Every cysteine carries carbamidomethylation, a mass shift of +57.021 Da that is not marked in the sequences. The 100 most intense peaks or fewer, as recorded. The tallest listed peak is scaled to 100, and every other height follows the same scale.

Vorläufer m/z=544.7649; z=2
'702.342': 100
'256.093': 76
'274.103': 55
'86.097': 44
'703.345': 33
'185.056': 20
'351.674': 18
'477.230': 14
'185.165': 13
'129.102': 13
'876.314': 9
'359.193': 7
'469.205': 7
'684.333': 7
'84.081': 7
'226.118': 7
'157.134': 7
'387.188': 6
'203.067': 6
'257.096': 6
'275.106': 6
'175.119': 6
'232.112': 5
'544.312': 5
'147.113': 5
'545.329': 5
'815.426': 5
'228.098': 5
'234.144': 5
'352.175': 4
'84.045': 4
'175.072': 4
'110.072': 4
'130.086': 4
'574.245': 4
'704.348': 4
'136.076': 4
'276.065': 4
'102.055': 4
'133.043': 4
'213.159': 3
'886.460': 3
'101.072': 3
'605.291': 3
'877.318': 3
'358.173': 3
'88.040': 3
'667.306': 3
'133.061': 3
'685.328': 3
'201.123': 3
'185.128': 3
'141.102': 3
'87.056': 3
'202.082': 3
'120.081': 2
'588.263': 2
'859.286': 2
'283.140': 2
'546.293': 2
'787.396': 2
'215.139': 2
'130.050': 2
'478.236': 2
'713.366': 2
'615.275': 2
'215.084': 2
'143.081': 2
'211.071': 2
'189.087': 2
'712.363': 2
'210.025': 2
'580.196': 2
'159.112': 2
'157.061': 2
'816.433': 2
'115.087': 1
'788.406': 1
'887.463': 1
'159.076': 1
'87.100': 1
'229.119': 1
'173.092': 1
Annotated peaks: 147.113 y1 | 234.144 y2 | 477.230 y5 | 605.291 y6 | 702.342 y7 | 351.674 y7^2 | 815.426 y8 | 886.460 y9 | 203.067 b2 | 274.103 b3 | 387.188 b4 | 129.102 y1-H2O | 130.086 y1-NH3 | 588.263 y6-NH3 | 684.333 y7-H2O | 185.056 b2-H2O | 256.093 b3-H2O | 88.040 a1 | 175.072 a2 | 359.193 a4 | 157.134 internal AI-CO | 159.076 internal SA | 185.128 internal AI | 226.118 internal PQ | 283.140 internal PQG | 469.205 internal PQGGE | 84.045 E-H2O immonium | 84.081 K-NH3 immonium | 86.097 L/I immonium | 101.072 Q immonium | 102.055 E immonium | 87.100 L/I immonium M+1 | 257.096 b3-H2O M+1 | 275.106 b3 M+1 | 352.175 y7^2 M+1 | 478.236 y5 M+1 | 703.345 y7 M+1 | 704.348 y7 M+2 | 816.433 y8 M+1 | 887.463 y9 M+1
Peptide call: DSAIPQGGESK
Chance of being right: 99%
Lower-ranked matches: n/a
Molecular formula: C44H73N13O19
Protein match: Nucleoside transporter (GL50803_0096818, A8BNK8)
Residues: 9-19
Organism: Giardia intestinalis

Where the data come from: The biological material was derived from Giardia lamblia ATCC 50803. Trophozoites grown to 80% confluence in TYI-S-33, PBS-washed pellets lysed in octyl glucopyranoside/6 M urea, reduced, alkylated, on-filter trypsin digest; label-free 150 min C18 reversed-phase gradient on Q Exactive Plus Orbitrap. Recorded for this sample: material: trophozoite cells; medium: TYI-S-33; strain: WB-C6; genotype: parental, metronidazole sensitive. Proteolysis was carried out with trypsin. Instrument: Q Exactive Plus, HCD.